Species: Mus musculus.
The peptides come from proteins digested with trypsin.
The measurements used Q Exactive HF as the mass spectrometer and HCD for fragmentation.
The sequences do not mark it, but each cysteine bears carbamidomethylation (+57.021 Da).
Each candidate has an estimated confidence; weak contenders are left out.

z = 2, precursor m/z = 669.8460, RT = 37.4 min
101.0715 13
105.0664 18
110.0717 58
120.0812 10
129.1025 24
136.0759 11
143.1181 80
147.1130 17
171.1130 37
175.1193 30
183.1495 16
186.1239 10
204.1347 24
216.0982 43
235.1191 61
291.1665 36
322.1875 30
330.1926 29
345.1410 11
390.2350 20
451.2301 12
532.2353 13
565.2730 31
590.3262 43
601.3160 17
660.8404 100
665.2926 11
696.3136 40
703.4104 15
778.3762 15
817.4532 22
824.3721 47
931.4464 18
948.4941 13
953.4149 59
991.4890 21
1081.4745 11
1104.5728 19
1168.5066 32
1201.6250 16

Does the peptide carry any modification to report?
No modification to report.

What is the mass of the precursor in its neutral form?
Neutral mass: 1337.677 Da; formula: (m/z − 1.00728) × 2.

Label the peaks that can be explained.
  147.11 y1
  204.13 y2
  291.17 y3
  390.24 y4
  665.29 y6
  778.38 y7
  991.49 y9
  1104.57 y10
  1201.63 y11
  601.32 y11++
  235.12 b2
  129.10 y1-H2O
  186.12 y2-H2O
  330.19 b3-H2O
  931.45 b8-H2O
  660.84 precursor-H2O++
  110.07 immonium H

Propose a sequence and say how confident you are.
HPLNVLCDVSGK - 0.99
Probable second peptide in the scan: GISQEQMNEFR (2+), giving b2 171.11, y1 175.12, y2 322.19, y3 451.23, y4 565.27, y5 696.31, y6 824.37, y7 953.41, y8 1081.47, y9 1168.51